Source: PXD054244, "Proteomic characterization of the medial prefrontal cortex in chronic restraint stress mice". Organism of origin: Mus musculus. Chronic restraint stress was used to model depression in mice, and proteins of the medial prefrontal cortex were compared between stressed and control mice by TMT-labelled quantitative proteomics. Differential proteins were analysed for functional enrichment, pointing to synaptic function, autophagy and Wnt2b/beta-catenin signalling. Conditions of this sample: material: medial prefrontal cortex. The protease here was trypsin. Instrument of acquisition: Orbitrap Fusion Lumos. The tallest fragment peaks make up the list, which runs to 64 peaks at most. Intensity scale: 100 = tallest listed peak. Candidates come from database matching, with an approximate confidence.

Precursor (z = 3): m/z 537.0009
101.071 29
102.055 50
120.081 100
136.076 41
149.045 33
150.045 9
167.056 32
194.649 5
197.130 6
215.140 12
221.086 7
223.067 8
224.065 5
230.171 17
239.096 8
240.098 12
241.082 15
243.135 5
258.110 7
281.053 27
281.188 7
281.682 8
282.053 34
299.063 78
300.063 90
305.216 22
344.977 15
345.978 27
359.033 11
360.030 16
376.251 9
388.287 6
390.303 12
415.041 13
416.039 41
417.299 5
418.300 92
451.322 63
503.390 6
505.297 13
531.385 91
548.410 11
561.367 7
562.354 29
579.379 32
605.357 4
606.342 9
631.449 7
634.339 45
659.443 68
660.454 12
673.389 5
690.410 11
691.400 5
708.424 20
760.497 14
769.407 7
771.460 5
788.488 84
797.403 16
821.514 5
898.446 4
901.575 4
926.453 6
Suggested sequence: [TMTpro]-LLQELEQK[TMTpro]
Probability correct: 99%
Could also be: nothing close
Mods: a TMTpro tag on the N-terminus and a TMTpro tag on K8 | Chemical formula: C60[13C]14H127N13[15N]4O21 | Monoisotopic mass: 1607.9744 Da | Error: +4.0 ppm | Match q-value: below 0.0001 | From protein: Coiled-coil domain-containing protein 92 (Ccdc92, Q8VDN4) | Position in protein: 88-95 | Precursor neutral mass: 1607.981 Da
Annotation:
101.071 29 Imm-Q
102.055 50 Imm-E
120.081 100 n/a
136.076 41 n/a
149.045 33 n/a
150.045 9 n/a
167.056 32 n/a
194.649 5 n/a
197.130 6 n/a
215.140 12 n/a
221.086 7 n/a
223.067 8 n/a
224.065 5 n/a
230.171 17 n/a
239.096 8 n/a
240.098 12 n/a
241.082 15 n/a
243.135 5 n/a
258.110 7 n/a
281.053 27 n/a
281.188 7 n/a
281.682 8 y2-NH3++
282.053 34 n/a
299.063 78 n/a
300.063 90 n/a
305.216 22 tag ion
344.977 15 n/a
345.978 27 n/a
359.033 11 n/a
360.030 16 n/a
376.251 9 n/a
388.287 6 n/a
390.303 12 a1
415.041 13 n/a
416.039 41 n/a
417.299 5 n/a
418.300 92 b1
451.322 63 y1
503.390 6 a2
505.297 13 n/a
531.385 91 b2
548.410 11 n/a
561.367 7 y2-H2O
562.354 29 y2-NH3
579.379 32 y2
605.357 4 n/a
606.342 9 n/a
631.449 7 a3
634.339 45 n/a
659.443 68 b3
660.454 12 n/a
673.389 5 n/a
690.410 11 y3-H2O
691.400 5 y3-NH3
708.424 20 y3
760.497 14 a4
769.407 7 n/a
771.460 5 b4-NH3
788.488 84 b4
797.403 16 n/a
821.514 5 y4
898.446 4 n/a
901.575 4 b5
926.453 6 n/a